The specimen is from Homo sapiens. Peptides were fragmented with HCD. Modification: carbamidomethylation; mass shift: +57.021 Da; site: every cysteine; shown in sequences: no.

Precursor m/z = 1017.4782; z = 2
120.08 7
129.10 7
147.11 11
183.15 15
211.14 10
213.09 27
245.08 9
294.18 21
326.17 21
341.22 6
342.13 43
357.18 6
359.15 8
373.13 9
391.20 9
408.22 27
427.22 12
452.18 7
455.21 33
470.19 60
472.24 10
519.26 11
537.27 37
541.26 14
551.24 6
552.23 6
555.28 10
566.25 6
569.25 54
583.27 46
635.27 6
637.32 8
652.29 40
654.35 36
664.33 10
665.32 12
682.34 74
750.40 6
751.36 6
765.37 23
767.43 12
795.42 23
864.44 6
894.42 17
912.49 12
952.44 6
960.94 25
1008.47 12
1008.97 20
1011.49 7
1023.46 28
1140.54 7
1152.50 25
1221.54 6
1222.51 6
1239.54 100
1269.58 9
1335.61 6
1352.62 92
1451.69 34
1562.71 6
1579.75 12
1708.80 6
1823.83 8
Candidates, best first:
  LPDEQVLSEEEIDENFK - 99%
PTMs: none
Molecular formula: C88H136N20O35
Calculated mass: 2032.9477 Da
Protein match: Calpain-1 catalytic subunit (CAPN1, P07384)
Location: 532-548
Taxon: Homo sapiens
Observed mass: 2032.942 Da
Order not shown by the fragments: none
Peak annotations:
| m/z | ion |
|---|---|
| 120.08 | imm. F |
| 129.10 | y1-18 |
| 147.11 | y1 |
| 183.15 | a2 |
| 211.14 | b2 |
| 213.09 | int PD |
| 245.08 | int DE |
| 294.18 | y2 |
| 326.17 | b3 |
| 341.22 | int QVL |
| 342.13 | int PDE |
| 357.18 | int EQV |
| 373.13 | int DEQ |
| 391.20 | y3-17 |
| 408.22 | y3 |
| 427.22 | a4 |
| 455.21 | b4 |
| 470.19 | int PDEQ |
| 519.26 | y4-18 |
| 537.27 | y4 |
| 555.28 | a5 |
| 569.25 | int PDEQV |
| 583.27 | b5 |
| 635.27 | y5-17 |
| 652.29 | y5 |
| 654.35 | a6 |
| 664.33 | b6-18 |
| 665.32 | b6-17 |
| 682.34 | b6 |
| 765.37 | y6 |
| 767.43 | a7 |
| 795.42 | b7 |
| 864.44 | b8-18 |
| 894.42 | y7 |
| 960.94 | y16^2 |
| 1008.47 | precursor-18^2 |
| 1008.97 | precursor-17^2 |
| 1011.49 | b9 |
| 1023.46 | y8 |
| 1140.54 | b10 |
| 1152.50 | y9 |
| 1222.51 | y10-17 |
| 1239.54 | y10 |
| 1269.58 | b11 |
| 1352.62 | y11 |
| 1451.69 | y12 |
| 1562.71 | y13-17 |
| 1579.75 | y13 |
| 1708.80 | y14 |
| 1823.83 | y15 |